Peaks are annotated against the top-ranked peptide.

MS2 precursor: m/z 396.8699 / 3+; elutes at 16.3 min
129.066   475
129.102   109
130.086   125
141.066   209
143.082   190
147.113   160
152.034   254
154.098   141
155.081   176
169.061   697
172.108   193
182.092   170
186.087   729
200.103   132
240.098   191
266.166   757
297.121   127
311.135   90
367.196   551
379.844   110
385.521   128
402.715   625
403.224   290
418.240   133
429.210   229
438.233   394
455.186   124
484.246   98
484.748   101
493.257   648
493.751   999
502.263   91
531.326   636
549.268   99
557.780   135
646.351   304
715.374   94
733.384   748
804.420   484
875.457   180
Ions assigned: 493.751: y9-NH3(2+), 266.166: y4(2+), 733.384: y6, 186.087: b2, 169.061: b2-NH3, 493.257: y9-H2O(2+), 531.326: y4, 402.715: y7(2+), 367.196: y6(2+), 804.420: y7, 438.233: y8(2+), 646.351: y5, 172.108: QA-CO internal, 143.082: AA internal, 875.457: y8, 147.113: y1, 557.780: y10-NH3(2+), 418.240: y3, 200.103: QA internal, 297.121: b3-NH3, 130.086: y1-NH3, 129.102: y1-H2O, 715.374: y6-H2O, 502.263: y9(2+)
Candidate sequences:
  GQQAASDLRDK (0.99)
Modified residues: none; Calculated monoisotopic mass: 1187.5895 Da; Explained intensity: 76%; Bond coverage: 8 of 10; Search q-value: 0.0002; Organism: Ramazzottius varieornatus; Observed mass: 1187.588 Da; Order not shown by the fragments: G1-Q2, R9-D10

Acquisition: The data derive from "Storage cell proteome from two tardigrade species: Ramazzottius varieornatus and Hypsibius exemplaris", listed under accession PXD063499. The study covers Ramazzottius varieornatus and Hypsibius exemplaris. The proteins had been digested by trypsin. Recorded with HCD fragmentation (instrument: Orbitrap Exploris 480).